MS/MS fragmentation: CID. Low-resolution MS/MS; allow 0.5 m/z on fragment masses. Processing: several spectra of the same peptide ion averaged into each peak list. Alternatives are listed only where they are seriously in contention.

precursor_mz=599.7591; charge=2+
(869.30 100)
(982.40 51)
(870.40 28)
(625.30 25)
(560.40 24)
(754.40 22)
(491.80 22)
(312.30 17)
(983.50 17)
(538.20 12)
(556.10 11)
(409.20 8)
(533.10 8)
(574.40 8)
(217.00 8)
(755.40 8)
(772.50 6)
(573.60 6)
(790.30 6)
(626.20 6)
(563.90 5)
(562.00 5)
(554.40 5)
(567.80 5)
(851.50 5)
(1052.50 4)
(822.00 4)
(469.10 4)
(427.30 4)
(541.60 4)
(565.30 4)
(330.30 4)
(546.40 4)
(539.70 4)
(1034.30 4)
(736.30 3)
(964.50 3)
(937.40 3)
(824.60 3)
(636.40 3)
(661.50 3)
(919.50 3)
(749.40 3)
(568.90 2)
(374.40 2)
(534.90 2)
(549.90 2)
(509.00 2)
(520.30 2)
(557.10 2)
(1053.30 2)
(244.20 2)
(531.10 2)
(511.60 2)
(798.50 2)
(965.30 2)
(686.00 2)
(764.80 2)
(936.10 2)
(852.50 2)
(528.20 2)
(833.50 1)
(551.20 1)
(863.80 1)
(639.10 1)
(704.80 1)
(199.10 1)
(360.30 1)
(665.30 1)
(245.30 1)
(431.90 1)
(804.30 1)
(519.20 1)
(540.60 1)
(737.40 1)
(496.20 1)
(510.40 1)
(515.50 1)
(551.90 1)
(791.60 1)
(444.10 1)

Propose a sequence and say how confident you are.
DTIDESEFDK
ID confidence: 0.99

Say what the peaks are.
b2: 217.00
b3: 330.30
y3: 409.20
b4-H2O: 427.30
y8++: 491.80
y4-H2O: 520.30
y4: 538.20
b5-H2O: 556.10
b5-H2O isotope: 557.10
b5: 574.40
y5: 625.30
y5 isotope: 626.20
y6-H2O: 736.30
y6-H2O isotope: 737.40
y6: 754.40
y6 isotope: 755.40
b7: 790.30
y7: 869.30
y7 isotope: 870.40
b8-H2O: 919.50
b8: 937.40
y8-H2O: 964.50
y8: 982.40
y8 isotope: 983.50
b9-H2O: 1034.30
b9: 1052.50
b9 isotope: 1053.30

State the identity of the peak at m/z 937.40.
m/z 937.40 is b8: the first 8 residues (DTIDESEF), charge 1+.